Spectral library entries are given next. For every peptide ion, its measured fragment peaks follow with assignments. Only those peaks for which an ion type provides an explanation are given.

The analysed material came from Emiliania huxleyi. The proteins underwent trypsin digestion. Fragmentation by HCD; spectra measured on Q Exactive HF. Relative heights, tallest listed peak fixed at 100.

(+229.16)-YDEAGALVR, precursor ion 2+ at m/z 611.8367
(102.055 2) (immonium E)
(112.087 5) (immonium R-NH3)
(136.076 6) (immonium Y)
(157.109 4) (y1-H2O)
(158.093 14) (y1-NH3)
(175.119 66) (y1)
(230.170 100) (intact tag)
(242.150 3) (int(GAL))
(257.161 7) (y2-NH3)
(274.188 3) (y2)
(313.188 2) (int(AGAL))
(316.114 2) (int(DEA))
(365.239 7) (a1)
(370.245 4) (y3-NH3)
(387.271 2) (y3)
(393.234 7) (b1)
(458.309 1) (y4)
(508.261 20) (b2)
(515.331 3) (y5)
(586.368 13) (y6)
(609.309 3) (a3)
(637.304 10) (b3)
(697.400 1) (y7-H2O)
(708.338 3) (b4)
(715.410 14) (y7)
(765.362 16) (b5)
(808.405 7) (a6)
(830.437 4) (y8)
(836.399 23) (b6)
(921.488 2) (a7)
(949.483 8) (b7)
How sure: 99%

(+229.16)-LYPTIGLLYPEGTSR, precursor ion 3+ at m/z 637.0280
(136.076 100) (immonium Y)
(143.118 8) (int(IG-CO))
(158.093 10) (y1-NH3)
(171.113 11) (int(IG))
(175.119 30) (y1)
(181.097 6) (int(PT-H2O))
(199.108 21) (int(PT))
(227.103 17) (int(PE))
(230.171 88) (intact tag)
(245.125 5) (y2-NH3)
(262.152 7) (y2)
(284.125 8) (int(PEG))
(284.197 5) (int(IGL))
(315.260 13) (a1)
(323.661 20) (y6^2+)
(343.255 47) (b1)
(402.210 7) (y4-H2O)
(420.220 55) (y4)
(478.323 5) (a2)
(506.318 60) (b2)
(531.253 5) (y5-H2O)
(549.263 22) (y5)
(628.305 7) (y6-H2O)
(646.316 68) (y6)
(686.408 34) (b4-H2O)
(704.418 41) (b4)
(809.380 11) (y7)
(817.502 6) (b5)
(874.525 67) (b6)
(922.462 7) (y8)
(959.611 5) (a7)
(987.608 15) (b7)
How sure: 99%

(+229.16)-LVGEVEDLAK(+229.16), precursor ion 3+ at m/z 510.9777
(102.055 14) (immonium E)
(157.134 2) (int(LA-CO))
(185.128 1) (int(LA))
(187.071 4) (int(GE))
(201.124 18) (int(EV-CO))
(227.066 13) (int(ED-H2O))
(229.118 10) (int(EV))
(230.170 100) (intact tag)
(245.077 6) (int(ED))
(315.259 12) (a1)
(343.254 27) (b1)
(344.145 4) (int(VED))
(359.250 2) (y1-NH3)
(376.276 84) (y1)
(414.328 4) (a2)
(442.323 20) (b2)
(447.313 92) (y2)
(499.344 14) (b3)
(560.397 8) (y3)
(600.392 14) (a4)
(628.387 59) (b4)
(675.424 4) (y4)
(699.460 2) (a5)
(727.455 11) (b5)
(856.498 2) (b6)
(971.525 11) (b7)
How sure: 99%